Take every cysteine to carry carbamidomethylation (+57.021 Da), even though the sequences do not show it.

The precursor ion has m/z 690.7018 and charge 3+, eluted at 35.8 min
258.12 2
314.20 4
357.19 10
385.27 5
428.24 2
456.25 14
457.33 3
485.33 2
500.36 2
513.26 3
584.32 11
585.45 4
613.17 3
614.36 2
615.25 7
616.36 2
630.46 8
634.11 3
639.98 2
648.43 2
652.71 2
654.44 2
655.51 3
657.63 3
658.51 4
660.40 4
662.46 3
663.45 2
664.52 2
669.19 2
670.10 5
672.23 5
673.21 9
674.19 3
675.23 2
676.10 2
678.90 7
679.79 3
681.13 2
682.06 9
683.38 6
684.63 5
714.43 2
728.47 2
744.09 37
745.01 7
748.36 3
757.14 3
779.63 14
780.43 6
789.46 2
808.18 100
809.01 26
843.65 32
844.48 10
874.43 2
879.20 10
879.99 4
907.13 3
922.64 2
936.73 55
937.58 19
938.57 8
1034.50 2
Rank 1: VVDAAGAVKPQCCVDIVIR (confident, 99%)
Modified residues: only the fixed ones; Explained intensity: 63%; Precursor neutral mass: 2069.084 Da; Cleavage: one end was not made by the enzyme; Residues the ladder does not order: P10-Q11, V14-D15, I16-R19
Peak identities:
314.20,b(3)
357.19,a(4)
385.27,b(4)
456.25,b(5)
457.33,b(5) iso1
500.36,y(4)
513.26,b(6)
584.32,b(7)
585.45,b(7) iso1
630.46,y(10)++
678.90,b(13)++
683.38,b(8)
714.43,y(6)
744.09,y(12)++
779.63,y(13)++
808.18,y(14)++
843.65,y(15)++
874.43,y(7)
879.20,y(16)++
936.73,y(17)++
1034.50,y(8)

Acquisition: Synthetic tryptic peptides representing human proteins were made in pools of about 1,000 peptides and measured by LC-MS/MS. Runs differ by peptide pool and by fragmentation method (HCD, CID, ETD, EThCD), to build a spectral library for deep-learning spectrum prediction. The sample: run type: standard; material: synthetic tryptic peptide pool. The instrument in this experiment was Orbitrap Fusion ETD; ions were fragmented by CID. Fragment masses are of low resolution, good to about 0.5 m/z. No biological sample was used; the peptides were synthesised.